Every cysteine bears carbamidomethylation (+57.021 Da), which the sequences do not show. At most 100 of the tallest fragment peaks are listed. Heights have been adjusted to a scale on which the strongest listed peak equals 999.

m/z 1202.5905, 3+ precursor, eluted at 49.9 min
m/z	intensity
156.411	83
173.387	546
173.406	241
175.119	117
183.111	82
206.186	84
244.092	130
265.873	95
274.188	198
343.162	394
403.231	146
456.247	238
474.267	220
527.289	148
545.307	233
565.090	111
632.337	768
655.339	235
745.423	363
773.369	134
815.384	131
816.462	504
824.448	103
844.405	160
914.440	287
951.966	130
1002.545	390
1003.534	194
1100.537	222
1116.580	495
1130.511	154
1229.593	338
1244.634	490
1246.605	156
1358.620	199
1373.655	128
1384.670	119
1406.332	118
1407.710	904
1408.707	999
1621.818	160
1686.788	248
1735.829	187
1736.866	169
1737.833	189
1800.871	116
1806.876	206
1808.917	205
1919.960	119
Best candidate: NEVLAQCVSEVETQVLADNVYQNWALSAAEVR, probability 99%
Modified residues: only the fixed ones | Formula: C155H245N43O54S | Theoretical neutral mass: 3604.7468 Da | Mass error: +0.8 ppm | Intensity explained: 74% | Backbone bonds with an ion: 25 of 31 | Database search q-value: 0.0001 | Source protein: NAD-specific glutamate dehydrogenase (gdhB, A0A0D8FYP6) | Location: 1170-1201
Peaks accounted for:
mz,ion
175.119,y1 +R
274.188,y2 +V
403.231,y3 +E
474.267,y4 +A
545.307,y5 +A
632.337,y6 +S
745.423,y7 +L
816.462,y8 +A
1002.545,y9 +W
1116.580,y10 +N
1244.634,y11 +Q
1407.710,y12 +Y
1735.829,y15 +DNV
1806.876,y16 +A
1919.960,y17 +L
244.092,b2 +NE
343.162,b3 +V
456.247,b4 +L
527.289,b5 +A
655.339,b6 +Q
815.384,b7 +C
914.440,b8 +V
1130.511,b10 +SE
1229.593,b11 +V
1358.620,b12 +E
1686.788,b15 +TQV
951.966,y17-NH3^2+
1737.833,y31-NH3^2+
1408.707,y12 isotope

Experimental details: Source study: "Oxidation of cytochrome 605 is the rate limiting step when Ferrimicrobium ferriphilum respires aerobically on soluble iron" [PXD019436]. The biological material was derived from Ferrimicrobium acidiphilum DSM 19497. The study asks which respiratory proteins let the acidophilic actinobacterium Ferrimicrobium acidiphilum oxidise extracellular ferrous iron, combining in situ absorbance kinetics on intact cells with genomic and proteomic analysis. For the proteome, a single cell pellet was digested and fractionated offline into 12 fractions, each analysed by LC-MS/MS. Sample details: run type: fraction series; strain: DSM 19497; material: cells; fraction: basic reverse phase fraction 11. Proteins were subjected to digestion with trypsin. Mass spectrometer: Orbitrap Fusion. Fragmentation method: HCD.